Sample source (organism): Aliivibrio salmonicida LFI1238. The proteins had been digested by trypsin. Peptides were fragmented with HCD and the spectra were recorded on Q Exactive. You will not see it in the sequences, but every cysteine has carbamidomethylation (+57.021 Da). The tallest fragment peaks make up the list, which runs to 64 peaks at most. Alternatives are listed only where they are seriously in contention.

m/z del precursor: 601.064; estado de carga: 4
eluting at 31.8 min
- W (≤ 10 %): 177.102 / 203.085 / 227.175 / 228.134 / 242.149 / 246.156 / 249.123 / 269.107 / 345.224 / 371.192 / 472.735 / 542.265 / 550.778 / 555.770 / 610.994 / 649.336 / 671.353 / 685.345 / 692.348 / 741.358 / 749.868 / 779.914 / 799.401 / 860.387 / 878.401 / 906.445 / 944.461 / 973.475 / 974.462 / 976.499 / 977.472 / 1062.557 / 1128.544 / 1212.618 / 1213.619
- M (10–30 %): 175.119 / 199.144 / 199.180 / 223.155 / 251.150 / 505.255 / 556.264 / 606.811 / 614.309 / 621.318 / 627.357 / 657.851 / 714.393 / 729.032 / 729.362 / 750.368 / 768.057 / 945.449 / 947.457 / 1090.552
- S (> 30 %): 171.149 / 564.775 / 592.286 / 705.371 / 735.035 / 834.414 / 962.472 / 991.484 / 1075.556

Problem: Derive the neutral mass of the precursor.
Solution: By the relation M = (m/z − 1.00728) × 4, M is 2400.227 Da.

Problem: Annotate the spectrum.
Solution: y1 +R 175.119, y2 +A 246.156, y3 +V 345.224, y4 +C 505.255, y5 +S 592.286, y6 +L 705.371, y7 +E 834.414, y8 +Q 962.472, y9 +I 1075.556, y10 +H 1212.618, y10^2+ 606.811, y15^3+ 610.994, y16^3+ +D 649.336, y17^3+ +E 692.348, y18^3+ +Q 735.035, y19^3+ +V 768.057, b2 +VV 199.144, y8-H2O 944.461, y8-NH3 945.449, y8-H2O^2+ 472.735, a2 171.149, internal IH-CO 223.155, internal VQ 228.134, internal IQ 242.149, internal FT 249.123, internal IH 251.150, internal IQE 371.192, y10 iso1 1213.619

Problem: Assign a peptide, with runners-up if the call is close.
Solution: VVQEDRFTTIHIQELSCVAR
Estimated confidence: 99%
Also possible: none in contention

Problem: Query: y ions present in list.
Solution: y1, y2, y3, y4, y5, y6, y7, y8, y9, y10, y15, y16, y17, y18 and y19.

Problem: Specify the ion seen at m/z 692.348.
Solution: m/z 692.348 = y17^3+; the last 17 residues (EDRFTTIHIQELSCVAR), charge 3+.

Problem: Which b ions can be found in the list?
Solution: b2.

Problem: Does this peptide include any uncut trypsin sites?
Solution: Cleavage was missed after R6, for a total of 1.